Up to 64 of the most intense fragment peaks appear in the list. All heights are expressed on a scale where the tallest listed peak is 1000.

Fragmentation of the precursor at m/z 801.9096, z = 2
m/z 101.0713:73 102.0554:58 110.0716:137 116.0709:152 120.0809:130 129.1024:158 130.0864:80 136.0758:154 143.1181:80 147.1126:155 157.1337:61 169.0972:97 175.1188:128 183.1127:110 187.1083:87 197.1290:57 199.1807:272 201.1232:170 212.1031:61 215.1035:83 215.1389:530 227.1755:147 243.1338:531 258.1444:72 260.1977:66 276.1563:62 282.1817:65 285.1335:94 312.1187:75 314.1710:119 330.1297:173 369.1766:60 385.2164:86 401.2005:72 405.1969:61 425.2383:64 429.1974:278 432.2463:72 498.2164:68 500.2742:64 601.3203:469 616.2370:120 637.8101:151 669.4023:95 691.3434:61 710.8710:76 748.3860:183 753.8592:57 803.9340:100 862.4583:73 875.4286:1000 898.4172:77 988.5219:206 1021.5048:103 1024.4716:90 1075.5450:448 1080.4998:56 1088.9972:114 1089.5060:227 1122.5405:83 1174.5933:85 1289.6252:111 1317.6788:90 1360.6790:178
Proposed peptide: VEAEVSLPSMQGDLK
Confidence in the match: 90%
Modifications: none
Formula: C68H115N17O25S
Calculated monoisotopic mass: 1601.7971 Da
Share of listed intensity explained: 35%
Cleavages seen: 8 of 14
Residues whose order the peaks leave open: V1-E4, P8-S9, M10-Q11, G12-D13
Fragment matches:
m/z 101.0713:73[imm Q] 102.0554:58[imm E] 110.0716:137[n/a] 116.0709:152[n/a] 120.0809:130[n/a] 129.1024:158[y1-18] 130.0864:80[y1-17] 136.0758:154[n/a] 143.1181:80[n/a] 147.1126:155[y1] 157.1337:61[n/a] 169.0972:97[n/a] 175.1188:128[n/a] 183.1127:110[n/a] 187.1083:87[n/a] 197.1290:57[n/a] 199.1807:272[n/a] 201.1232:170[a2] 212.1031:61[n/a] 215.1035:83[n/a] 215.1389:530[n/a] 227.1755:147[n/a] 243.1338:531[n/a] 258.1444:72[n/a] 260.1977:66[y2] 276.1563:62[n/a] 282.1817:65[n/a] 285.1335:94[n/a] 312.1187:75[int. EAE-18] 314.1710:119[n/a] 330.1297:173[int. EAE] 369.1766:60[n/a] 385.2164:86[n/a] 401.2005:72[a4] 405.1969:61[n/a] 425.2383:64[n/a] 429.1974:278[b4] 432.2463:72[y4] 498.2164:68[n/a] 500.2742:64[n/a] 601.3203:469[n/a] 616.2370:120[int. PSMQGD] 637.8101:151[n/a] 669.4023:95[n/a] 691.3434:61[y6] 710.8710:76[n/a] 748.3860:183[n/a] 753.8592:57[n/a] 803.9340:100[n/a] 862.4583:73[n/a] 875.4286:1000[y8] 898.4172:77[n/a] 988.5219:206[y9] 1021.5048:103[n/a] 1024.4716:90[n/a] 1075.5450:448[y10] 1080.4998:56[n/a] 1088.9972:114[n/a] 1089.5060:227[n/a] 1122.5405:83[n/a] 1174.5933:85[n/a] 1289.6252:111[n/a] 1317.6788:90[n/a] 1360.6790:178[n/a]

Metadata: The sample originates from Homo sapiens. The sample: material: cell line; strain: SKOV3IP1. Digest: trypsin. Fragmented by HCD.